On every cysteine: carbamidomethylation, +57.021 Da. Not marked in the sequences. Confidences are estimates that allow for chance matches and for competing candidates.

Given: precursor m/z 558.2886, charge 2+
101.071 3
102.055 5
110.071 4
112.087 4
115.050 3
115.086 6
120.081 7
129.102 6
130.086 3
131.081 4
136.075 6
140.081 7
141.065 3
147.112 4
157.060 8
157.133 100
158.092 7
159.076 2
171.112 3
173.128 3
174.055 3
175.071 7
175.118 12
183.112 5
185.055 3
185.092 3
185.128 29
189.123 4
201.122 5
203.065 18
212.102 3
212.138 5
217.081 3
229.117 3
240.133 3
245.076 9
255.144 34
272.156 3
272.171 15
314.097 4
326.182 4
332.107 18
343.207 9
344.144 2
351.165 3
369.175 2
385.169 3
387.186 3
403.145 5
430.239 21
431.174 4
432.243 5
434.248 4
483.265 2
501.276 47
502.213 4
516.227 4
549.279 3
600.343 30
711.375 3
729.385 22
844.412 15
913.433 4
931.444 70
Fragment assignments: imm E 102.055 | imm R-NH3 112.087 | internal AS-CO 131.081 | internal AS-H2O 141.065 | a2+ 157.133 | y1-NH3+ 158.092 | internal AS 159.076 | internal VA 171.112 | internal IS-CO 173.128 | internal SD-CO 175.071 | y1+ 175.118 | internal IS-H2O 183.112 | internal SD-H2O 185.055 | b2+ 185.128 | internal IS 201.122 | internal SD 203.065 | internal DE-CO 217.081 | internal EV 229.117 | internal DE 245.076 | y2-NH3+ 255.144 | b3+ 272.156 | y2+ 272.171 | internal SDE-H2O 314.097 | y3-NH3+ 326.182 | internal SDE 332.107 | y3+ 343.207 | internal DEV 344.144 | b4-H2O+ 369.175 | b4+ 387.186 | y4+ 430.239 | internal SDEV 431.174 | y5-H2O+ 483.265 | y5+ 501.276 | b5+ 516.227 | prec-H2O++ 549.279 | y6+ 600.343 | y7-H2O+ 711.375 | y7+ 729.385 | y9-H2O+ 913.433 | y9+ 931.444
Leading candidate: AISDEVASAPR
Confidence: very strong
Calculated monoisotopic mass: 1114.5619 Da
Explained intensity: 82%
Cleavages seen: 9 of 10
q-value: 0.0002
Observed mass: 1114.563 Da
Order taken from the database: A1-I2

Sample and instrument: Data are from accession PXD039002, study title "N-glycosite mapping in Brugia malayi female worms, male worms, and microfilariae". Organism of origin: Brugia malayi. Sample details: material: microfilariae; time: microfilariae; treatment: PNGase F deglycosylation in 18O water; extract: total tryptic peptides (no enrichment). The peptides come from proteins digested with trypsin. Acquired on Q Exactive with HCD.